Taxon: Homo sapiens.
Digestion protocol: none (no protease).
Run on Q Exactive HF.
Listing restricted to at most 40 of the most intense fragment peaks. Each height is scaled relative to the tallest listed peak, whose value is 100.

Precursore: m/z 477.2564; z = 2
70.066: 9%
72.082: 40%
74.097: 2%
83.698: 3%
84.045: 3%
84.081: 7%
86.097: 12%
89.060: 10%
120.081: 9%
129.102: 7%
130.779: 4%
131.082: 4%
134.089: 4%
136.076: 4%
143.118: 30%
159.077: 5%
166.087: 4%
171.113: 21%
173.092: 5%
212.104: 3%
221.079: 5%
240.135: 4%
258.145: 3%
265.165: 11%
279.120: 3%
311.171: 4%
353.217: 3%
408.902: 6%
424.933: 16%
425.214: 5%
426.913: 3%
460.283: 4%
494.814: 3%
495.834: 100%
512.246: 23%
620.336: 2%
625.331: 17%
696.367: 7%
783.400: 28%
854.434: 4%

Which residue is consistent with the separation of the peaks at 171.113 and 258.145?
Difference 87.032, in line with serine (S) (residue mass 87.032).

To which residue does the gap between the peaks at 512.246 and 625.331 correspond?
Spacing 113.085 -> leucine or isoleucine (L/I), residue mass 113.084.

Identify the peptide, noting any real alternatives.
VASALSSRY, probability 0.99

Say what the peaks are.
425.21 is y3 +SRY, 512.25 is y4 +S, 625.33 is y5 +L, 696.37 is y6 +A, 783.40 is y7 +S, 854.43 is y8 +A, 171.11 is b2 +VA, 258.15 is b3 +S, 240.14 is b3-H2O, 311.17 is b4-H2O, 143.12 is a2, 131.08 is AS-CO internal, 159.08 is AS internal, 72.08 is V immonium, 86.10 is L/I immonium, 136.08 is Y immonium

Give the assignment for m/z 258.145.
The identity of the m/z 258.145 peak is b3: the first 3 residues (VAS), charge 1+.

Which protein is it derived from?
Hemoglobin subunit gamma-2 (HBG2, P69892), residues 138 to 146; it is shared, with other genes numbering 1.

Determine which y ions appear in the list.
y3, y4, y5, y6, y7 and y8.